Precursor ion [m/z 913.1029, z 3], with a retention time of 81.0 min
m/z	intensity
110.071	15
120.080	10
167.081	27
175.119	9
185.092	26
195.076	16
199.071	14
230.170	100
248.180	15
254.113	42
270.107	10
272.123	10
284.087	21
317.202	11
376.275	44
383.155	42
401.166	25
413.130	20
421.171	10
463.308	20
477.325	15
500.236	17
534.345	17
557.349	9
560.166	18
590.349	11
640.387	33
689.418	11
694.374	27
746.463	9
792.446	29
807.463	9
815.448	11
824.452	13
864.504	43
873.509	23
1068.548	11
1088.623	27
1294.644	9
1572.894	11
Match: (ac)-AASEVAGVVANAPS(ph)PPESSSLC(cam)ASK(tmt)
Confidence: fairly confident
Precursor mass error: -0.4 ppm; Share of listed intensity explained: 51%; Cleavages seen: 11 of 24; Taxon: Homo sapiens; Order not shown by the fragments: A1-A2, A6-P15, P16-E17
Peaks accounted for: 230.17 is cleaved tag, 376.28 is y1, 383.16 is b4-H2O, 254.11 is b3-H2O, 694.37 is y4, 167.08 is b2-H2O, 185.09 is b2, 401.17 is b4, 463.31 is y2, 534.35 is y3, 500.24 is b5, 1068.55 is y8, 272.12 is b3, 807.46 is y5, 1294.64 is y10

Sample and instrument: Organism: Homo sapiens. Four biliary tract cancer cell lines were treated with the LAT1-specific inhibitor JPH203 to examine changes in protein expression and phosphorylation signalling. Treated and control samples of each cell line were labelled with tandem mass tags and analysed as whole proteome and as IMAC-enriched phosphoproteome, each labelled set split into several fractions. Sample conditions: strain: HuCCT1; material: biliary tract cancer cells; extract: IMAC phosphopeptide enrichment. Protease: trypsin. Data acquired on Q Exactive.